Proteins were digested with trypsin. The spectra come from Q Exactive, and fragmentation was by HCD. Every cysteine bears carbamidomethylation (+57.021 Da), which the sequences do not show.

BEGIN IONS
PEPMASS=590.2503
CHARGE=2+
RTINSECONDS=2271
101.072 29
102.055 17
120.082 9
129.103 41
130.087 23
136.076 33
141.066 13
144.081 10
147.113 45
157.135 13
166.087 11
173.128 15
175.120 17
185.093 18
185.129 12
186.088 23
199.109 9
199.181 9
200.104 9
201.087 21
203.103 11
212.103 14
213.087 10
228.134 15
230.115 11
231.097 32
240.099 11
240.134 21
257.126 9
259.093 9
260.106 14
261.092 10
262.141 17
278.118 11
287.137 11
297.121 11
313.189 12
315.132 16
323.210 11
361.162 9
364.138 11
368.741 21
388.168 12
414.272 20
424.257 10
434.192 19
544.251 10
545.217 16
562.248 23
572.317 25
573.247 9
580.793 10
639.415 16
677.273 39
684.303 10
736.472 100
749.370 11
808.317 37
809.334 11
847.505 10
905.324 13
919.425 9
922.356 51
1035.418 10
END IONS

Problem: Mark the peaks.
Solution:
147.113,y1 +K
262.141,y2 +D
434.192,y4 +GD
562.248,y5 +Q
677.273,y6 +D
808.317,y7 +M
922.356,y8 +N
129.103,y1-18
130.087,y1-17
545.217,y5-17
240.134,b3-18
101.072,imm Q

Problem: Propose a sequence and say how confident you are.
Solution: {"GSLNMDQGDDK": "99%"}

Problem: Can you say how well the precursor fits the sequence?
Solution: That is an error of -1.1 ppm, since the calculated m/z is 590.2510.

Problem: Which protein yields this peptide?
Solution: Signal induced proliferation associated 1 like 1 (SIPA1L1, A0A8V0ZPU5, Gallus gallus), residues 396 to 406.

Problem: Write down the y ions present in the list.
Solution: y1, y2, y4, y5, y6, y7 and y8.